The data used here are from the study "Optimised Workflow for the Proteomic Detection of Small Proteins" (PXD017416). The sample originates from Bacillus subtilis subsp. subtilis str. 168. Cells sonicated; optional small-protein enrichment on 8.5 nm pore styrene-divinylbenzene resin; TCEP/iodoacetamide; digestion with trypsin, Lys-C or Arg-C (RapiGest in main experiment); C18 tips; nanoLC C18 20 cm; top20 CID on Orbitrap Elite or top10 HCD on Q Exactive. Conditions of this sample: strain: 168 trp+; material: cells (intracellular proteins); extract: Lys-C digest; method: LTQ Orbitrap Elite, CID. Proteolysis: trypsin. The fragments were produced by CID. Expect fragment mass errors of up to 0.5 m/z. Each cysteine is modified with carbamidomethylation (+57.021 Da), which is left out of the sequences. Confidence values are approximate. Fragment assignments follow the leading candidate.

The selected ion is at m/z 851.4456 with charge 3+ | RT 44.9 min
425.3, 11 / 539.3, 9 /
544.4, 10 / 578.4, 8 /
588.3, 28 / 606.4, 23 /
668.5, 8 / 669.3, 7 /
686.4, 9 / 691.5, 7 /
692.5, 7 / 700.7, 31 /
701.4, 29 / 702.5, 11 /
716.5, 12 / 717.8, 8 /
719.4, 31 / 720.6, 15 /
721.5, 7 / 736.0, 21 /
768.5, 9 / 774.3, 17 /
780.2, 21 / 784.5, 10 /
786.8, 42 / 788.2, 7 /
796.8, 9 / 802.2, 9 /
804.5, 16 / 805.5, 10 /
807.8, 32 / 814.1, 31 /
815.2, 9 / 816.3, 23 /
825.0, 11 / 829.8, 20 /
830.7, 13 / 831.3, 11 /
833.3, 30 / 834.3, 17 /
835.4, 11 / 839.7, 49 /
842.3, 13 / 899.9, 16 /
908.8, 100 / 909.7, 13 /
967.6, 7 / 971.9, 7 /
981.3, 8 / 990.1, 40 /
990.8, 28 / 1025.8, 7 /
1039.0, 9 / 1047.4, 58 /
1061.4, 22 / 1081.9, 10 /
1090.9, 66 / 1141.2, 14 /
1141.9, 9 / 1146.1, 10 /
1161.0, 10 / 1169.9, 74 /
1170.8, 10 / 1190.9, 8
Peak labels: y5 at 544.4 | y7 +TA at 716.5 | y14²⁺ at 700.7 | y15²⁺ +A at 736.0 | y16²⁺ +T at 786.8 | y18²⁺ +ED at 908.8 | y19²⁺ +Y at 990.1 | y20²⁺ +N at 1047.4 | y21²⁺ +S at 1090.9 | y22²⁺ +T at 1141.2 | y23²⁺ +G at 1169.9 | y23³⁺ at 780.2 | y24³⁺ +T at 814.1 | b9 at 981.3 | y14-H2O²⁺ at 691.5 | b7-H2O at 719.4 | b7-H2O iso1 at 720.6
Putative IDs:
1) ITGTSNYEDTAGSDIVVITAGIARK, probability 0.99
Precursor error: +0.8 ppm | Intensity explained: 47% | Cleavages seen: 12 of 24 | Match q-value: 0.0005 | From protein: Malate dehydrogenase (mdh, P49814) | Location: 64-88 | Protein's organism: Bacillus subtilis | Residues the ladder does not order: E8-D9, G12-I18, T19-A20, G21-K25